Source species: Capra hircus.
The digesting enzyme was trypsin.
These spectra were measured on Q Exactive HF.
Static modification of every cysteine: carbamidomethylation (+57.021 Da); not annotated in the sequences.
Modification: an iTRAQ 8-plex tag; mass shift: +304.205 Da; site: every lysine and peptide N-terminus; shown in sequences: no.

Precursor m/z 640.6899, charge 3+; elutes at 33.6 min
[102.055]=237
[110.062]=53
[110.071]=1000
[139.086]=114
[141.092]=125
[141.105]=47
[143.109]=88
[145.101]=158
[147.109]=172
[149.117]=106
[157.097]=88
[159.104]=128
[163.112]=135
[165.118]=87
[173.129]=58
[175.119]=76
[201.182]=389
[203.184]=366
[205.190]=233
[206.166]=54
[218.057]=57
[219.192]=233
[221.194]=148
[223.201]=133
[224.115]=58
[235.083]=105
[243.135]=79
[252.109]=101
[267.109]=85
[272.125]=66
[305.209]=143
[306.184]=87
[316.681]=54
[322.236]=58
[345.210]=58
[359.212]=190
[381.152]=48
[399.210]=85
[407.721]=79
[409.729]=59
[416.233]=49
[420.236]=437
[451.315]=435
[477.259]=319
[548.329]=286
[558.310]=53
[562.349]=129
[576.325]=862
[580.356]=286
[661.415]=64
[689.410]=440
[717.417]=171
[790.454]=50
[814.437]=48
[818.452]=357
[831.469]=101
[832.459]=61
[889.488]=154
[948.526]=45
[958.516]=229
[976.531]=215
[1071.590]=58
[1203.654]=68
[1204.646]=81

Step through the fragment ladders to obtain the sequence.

Precursor m/z = 640.6899, charge = 3+, neutral mass = 1919.048 Da.

y ladder as read from the C-terminus, with water plus a proton (19.018) as the base:
y1 451.315: +432.297 = K(+304.21)
y2 580.356: +129.041 = E
y3 717.417: +137.061 = H
Intact peptide (MH+) less the final y ion: 1202.64 = a gap, left open

b series, N-terminal end first, starting from the mass of a proton (1.007):
b1 420.236: +419.229 = D with the terminal +304.21
b2 477.259: +57.023 = G
b3 576.325: +99.066 = V
b4 689.410: +113.085 = L/I
b5 818.452: +129.042 = E
b6 889.488: +71.036 = A
b7 976.531: +87.043 = S
b9 1203.654: +227.123 = a gap that may be A + R, or L/I + N, or Q + V (this step gives no order)
What remains between the final b ion and the whole peptide (MH+, less water)? 698.39 = a gap, left open

Putting the steps together: DGVLEAS[gap 227.123]HEK. This is not a full sequence. L is written for L/I.

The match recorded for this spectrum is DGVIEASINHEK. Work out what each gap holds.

IN weighs 227.127, for the gap of 227.123.
Calculated mass 1919.057 Da; observed 1919.048 Da.

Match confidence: 99%
Annotated peaks: 102.055 [imm(E)], 110.071 [imm(H)], 157.097 [internal-GV], 224.115 [internal-NH-CO], 243.135 [internal-IE], 252.109 [internal-NH], 267.109 [internal-HE], 305.209 [whole tag], 359.212 [y3²⁺], 381.152 [internal-NHE], 407.721 [y4-NH3²⁺], 416.233 [y4²⁺], 420.236 [b1], 451.315 [y1], 477.259 [b2], 548.329 [a3], 558.310 [b3-H2O], 562.349 [y2-H2O], 576.325 [b3], 580.356 [y2], 661.415 [a4], 689.410 [b4], 717.417 [y3], 790.454 [a5], 814.437 [y4-NH3], 818.452 [b5], 889.488 [b6], 948.526 [a7], 958.516 [b7-H2O], 976.531 [b7], 1071.590 [b8-H2O], 1203.654 [b9]